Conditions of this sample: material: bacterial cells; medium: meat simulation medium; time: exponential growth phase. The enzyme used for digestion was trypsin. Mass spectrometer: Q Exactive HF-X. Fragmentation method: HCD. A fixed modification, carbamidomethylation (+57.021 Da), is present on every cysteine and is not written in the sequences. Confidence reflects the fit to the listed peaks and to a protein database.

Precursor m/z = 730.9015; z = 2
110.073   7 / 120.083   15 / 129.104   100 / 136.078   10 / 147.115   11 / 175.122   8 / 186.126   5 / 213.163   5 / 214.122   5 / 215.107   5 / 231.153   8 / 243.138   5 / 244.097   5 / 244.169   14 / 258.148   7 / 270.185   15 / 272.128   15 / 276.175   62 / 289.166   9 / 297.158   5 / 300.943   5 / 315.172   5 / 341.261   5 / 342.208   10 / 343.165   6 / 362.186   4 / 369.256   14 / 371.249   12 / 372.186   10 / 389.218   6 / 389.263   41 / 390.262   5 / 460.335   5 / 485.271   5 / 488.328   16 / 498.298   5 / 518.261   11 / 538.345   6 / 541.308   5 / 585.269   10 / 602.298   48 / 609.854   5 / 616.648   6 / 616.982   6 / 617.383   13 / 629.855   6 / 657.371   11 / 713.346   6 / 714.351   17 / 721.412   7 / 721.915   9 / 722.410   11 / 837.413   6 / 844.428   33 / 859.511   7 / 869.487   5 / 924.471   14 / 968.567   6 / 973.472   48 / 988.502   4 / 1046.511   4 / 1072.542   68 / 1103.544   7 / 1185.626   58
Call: FKIVEIEPSENR
Match confidence: near certain, 99%
Could also be: none found
Precursor error: +14.6 ppm
Bonds covered: 8 of 11
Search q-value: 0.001
Explained peaks:
ion	m/z
immonium F	120.083
y_1	175.122
internal IV	213.163
internal EI	243.138
internal EN	244.097
b_2	276.175
y_2	289.166
internal KIV	341.261
internal IVE	342.208
b_3-H2O	371.249
b_3	389.263
a_4	460.335
b_4	488.328
y_5-NH3	585.269
y_5	602.298
y_11++	657.371
y_7	844.428
b_7	859.511
y_8	973.472
y_9	1072.542
y_10	1185.626